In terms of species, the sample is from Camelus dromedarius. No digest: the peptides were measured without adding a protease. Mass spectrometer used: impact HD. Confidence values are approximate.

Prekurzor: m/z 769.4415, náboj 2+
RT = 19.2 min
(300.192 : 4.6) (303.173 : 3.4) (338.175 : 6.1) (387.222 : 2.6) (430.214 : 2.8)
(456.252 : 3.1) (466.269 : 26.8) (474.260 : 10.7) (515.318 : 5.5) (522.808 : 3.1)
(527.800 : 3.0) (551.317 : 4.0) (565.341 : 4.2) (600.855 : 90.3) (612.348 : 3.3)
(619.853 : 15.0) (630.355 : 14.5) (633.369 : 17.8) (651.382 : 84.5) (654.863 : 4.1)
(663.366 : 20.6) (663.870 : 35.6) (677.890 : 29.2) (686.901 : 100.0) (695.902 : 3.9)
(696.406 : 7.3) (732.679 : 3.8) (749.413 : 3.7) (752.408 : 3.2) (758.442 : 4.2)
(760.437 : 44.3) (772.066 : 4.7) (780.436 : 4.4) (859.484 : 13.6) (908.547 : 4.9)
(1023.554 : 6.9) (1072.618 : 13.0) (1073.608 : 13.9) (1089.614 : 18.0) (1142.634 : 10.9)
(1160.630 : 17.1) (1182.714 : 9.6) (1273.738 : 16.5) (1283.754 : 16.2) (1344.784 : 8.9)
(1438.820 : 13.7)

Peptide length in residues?
Residues: 14.

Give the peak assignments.
338.18 y3 +TAF; 466.27 y4 +K; 565.34 y5 +V; 780.44 y7 +TN; 908.55 y8 +K; 1023.55 y9 +D; 619.85 y11 2+ +SK; 663.37 y12 2+ +S; 1438.82 y13 +L; 300.19 b3 +VLS; 387.22 b4 +S; 515.32 b5 +K; 630.36 b6 +D; 758.44 b7 +K; 859.48 b8 +T; 1072.62 b10 +NV; 600.86 b11 2+ +K; 651.38 b12 2+ +T; 686.90 b13 2+ +A; 654.86 y12-NH3 2+; 612.35 b6-H2O; 527.80 b10-H2O 2+; 1182.71 b11-H2O; 1283.75 b12-H2O; 677.89 b13-H2O 2+; 760.44 prec-H2O 2+; 303.17 int SSK; 1073.61 b10 M+1

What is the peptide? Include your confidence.
- VLSSKDKTNVKTAF [secure]

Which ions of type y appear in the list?
y3, y4, y5, y7, y8, y9, y11, y12 and y13.

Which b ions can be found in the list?
b3, b4, b5, b6, b7, b8, b10, b11, b12 and b13.

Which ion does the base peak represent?
Assignment for m/z 686.901: b13 2+, i.e. the first 13 residues (VLSSKDKTNVKTA), charge 2+.